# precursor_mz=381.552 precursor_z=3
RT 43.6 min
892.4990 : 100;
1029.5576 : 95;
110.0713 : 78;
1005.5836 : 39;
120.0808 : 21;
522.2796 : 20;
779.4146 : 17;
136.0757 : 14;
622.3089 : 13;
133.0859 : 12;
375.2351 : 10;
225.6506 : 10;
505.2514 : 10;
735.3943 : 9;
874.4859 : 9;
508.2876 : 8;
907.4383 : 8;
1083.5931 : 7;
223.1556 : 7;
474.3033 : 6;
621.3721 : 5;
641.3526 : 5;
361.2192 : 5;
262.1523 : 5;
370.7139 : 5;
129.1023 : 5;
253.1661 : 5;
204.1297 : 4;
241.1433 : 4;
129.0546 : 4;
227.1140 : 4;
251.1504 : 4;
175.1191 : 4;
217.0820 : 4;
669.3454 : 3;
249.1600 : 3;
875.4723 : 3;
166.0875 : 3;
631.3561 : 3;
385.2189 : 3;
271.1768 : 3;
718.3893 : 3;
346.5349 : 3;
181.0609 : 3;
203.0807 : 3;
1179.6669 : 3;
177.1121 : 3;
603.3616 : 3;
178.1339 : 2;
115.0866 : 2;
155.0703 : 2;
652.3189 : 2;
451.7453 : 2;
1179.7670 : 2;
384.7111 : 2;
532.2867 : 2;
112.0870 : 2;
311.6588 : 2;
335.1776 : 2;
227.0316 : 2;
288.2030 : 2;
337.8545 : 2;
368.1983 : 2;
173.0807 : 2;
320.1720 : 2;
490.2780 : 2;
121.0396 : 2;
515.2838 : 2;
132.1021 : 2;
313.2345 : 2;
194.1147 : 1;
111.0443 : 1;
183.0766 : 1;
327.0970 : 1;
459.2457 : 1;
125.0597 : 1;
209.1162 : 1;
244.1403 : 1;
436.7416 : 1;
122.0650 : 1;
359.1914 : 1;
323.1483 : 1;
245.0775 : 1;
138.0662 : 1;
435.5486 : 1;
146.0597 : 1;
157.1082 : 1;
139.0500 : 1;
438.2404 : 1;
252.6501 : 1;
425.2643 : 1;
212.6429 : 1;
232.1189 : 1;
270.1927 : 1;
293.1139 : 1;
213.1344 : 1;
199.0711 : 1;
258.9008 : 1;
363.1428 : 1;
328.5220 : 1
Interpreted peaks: [(132.1021, "y1 +I"), (288.2030, "y2 +R"), (375.2351, "y3 +S"), (474.3033, "y4 +V"), (621.3721, "y5 +F"), (892.4990, "y7 +RD"), (1005.5836, "y8 +I"), (251.1504, "b2 +HI"), (204.1297, "b3++ +R"), (522.2796, "b4 +D"), (669.3454, "b5 +F"), (335.1776, "b5++"), (384.7111, "b6++ +V"), (270.1927, "y2-H2O"), (271.1768, "y2-NH3"), (603.3616, "y5-H2O"), (718.3893, "y6-H2O"), (874.4859, "y7-H2O"), (875.4723, "y7-NH3"), (438.2404, "y7-NH3++"), (505.2514, "b4-NH3"), (652.3189, "b5-NH3"), (223.1556, "a2"), (641.3526, "a5"), (244.1403, "internal SR"), (385.2189, "internal IRD"), (490.2780, "internal FVSR"), (532.2867, "internal IRDF"), (110.0713, "immonium H"), (112.0870, "immonium R-NH3"), (120.0808, "immonium F")]
Top hit: HIRDFVSRI [confident]
Modified residues: none | Formula: C51H83N17O13 | Intensity explained: 53% | Source protein: Collagen alpha-3(VI) chain (COL6A3, P12111) | Location: 1454-1462 | Organism: Homo sapiens | Precursor neutral mass: 1141.634 Da | Stretches of unproven order: none

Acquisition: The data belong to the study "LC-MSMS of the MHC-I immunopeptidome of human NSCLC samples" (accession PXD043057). The sample originates from Homo sapiens. Conditions of this sample: material: lung tumor tissue; clinical group: non-small cell lung carcinoma; extract: MHC class I immunoprecipitation (W6/32), eluted peptides. Digestion enzyme: none used. For these measurements the instrument was orbitrap.